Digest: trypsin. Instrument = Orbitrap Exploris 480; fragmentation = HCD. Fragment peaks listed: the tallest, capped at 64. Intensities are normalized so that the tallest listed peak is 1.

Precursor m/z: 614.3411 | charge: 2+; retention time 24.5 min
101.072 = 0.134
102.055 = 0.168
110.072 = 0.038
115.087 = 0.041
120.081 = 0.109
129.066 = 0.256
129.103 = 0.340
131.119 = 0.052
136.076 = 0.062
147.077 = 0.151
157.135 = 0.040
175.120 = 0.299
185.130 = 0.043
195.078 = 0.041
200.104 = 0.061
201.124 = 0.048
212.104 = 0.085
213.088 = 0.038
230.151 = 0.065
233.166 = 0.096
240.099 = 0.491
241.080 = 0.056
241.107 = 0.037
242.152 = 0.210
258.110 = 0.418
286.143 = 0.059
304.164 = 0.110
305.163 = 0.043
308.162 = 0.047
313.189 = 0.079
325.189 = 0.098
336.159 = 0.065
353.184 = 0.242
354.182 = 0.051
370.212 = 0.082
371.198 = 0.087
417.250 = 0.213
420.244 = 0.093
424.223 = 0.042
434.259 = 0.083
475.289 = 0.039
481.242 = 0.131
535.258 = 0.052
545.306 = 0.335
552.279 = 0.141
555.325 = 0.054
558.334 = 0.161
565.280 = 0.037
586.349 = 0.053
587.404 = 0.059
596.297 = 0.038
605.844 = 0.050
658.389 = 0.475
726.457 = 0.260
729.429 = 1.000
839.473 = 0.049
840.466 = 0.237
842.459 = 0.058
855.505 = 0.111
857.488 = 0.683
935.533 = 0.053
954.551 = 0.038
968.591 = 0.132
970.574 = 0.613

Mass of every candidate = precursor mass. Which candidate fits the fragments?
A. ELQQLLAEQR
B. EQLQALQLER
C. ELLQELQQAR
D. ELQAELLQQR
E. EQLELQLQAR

The answer is B.

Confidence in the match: very high
Assignments:
y6: 729.43
y7: 857.49
y8: 970.57
b2-H2O: 240.10
y5: 658.39
b2: 258.11
y4: 545.31
y1: 175.12
b3-H2O: 353.18
y7-NH3: 840.47
y3: 417.25
internal QL: 242.15
a1: 102.06
b5-H2O: 552.28
imm. Q: 101.07
b4-H2O: 481.24
y2: 304.16
y7-H2O 2+: 420.24
b3: 371.20
internal QLQ: 370.21
internal LQA: 313.19
internal QA: 200.10
b2-NH3: 241.08
y7-H2O: 839.47
internal AL: 185.13
internal AL-CO: 157.14